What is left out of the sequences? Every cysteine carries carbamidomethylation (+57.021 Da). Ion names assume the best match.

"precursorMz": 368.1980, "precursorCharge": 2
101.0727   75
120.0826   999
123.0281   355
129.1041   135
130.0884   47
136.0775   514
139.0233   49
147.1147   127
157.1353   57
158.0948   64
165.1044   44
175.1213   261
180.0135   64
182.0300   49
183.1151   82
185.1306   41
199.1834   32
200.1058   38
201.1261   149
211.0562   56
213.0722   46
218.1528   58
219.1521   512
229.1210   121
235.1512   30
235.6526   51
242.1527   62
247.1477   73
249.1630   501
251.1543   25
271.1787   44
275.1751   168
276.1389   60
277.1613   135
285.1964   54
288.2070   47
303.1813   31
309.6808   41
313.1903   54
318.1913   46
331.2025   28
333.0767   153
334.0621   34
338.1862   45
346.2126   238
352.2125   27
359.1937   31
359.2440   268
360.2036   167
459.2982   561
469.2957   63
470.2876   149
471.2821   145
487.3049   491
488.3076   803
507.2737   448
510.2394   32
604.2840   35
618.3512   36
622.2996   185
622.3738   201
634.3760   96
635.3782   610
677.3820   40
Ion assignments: 120.0826 (imm F); 507.2737 (y5+); 175.1213 (y1+); 622.2996 (y6+); 360.2036 (y4+); 201.1261 (a2+); 229.1210 (b2+); 158.0948 (y1-NH3+); 276.1389 (int FGA); 303.1813 (y3+); 359.1937 (prec-H2O++)
First choice: IDFGAGR
Confidence: confident
Other candidates: none
Mods: none | Matched intensity: 24% | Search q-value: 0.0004 | Source protein: LLM class flavin-dependent oxidoreductase (RAK27_13530, A0AAW9JVS1) | Position in protein: 101-107 | Measured neutral mass: 734.381 Da

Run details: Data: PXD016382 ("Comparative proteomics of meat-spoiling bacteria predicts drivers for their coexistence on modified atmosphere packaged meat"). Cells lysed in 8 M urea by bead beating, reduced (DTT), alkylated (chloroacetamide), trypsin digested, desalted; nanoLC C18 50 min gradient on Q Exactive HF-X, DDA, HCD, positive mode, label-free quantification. The sample: material: bacterial cells; medium: meat simulation medium; time: exponential growth phase. Proteolysis was carried out with trypsin. Tandem mass spectra were obtained on Q Exactive HF-X by means of HCD fragmentation.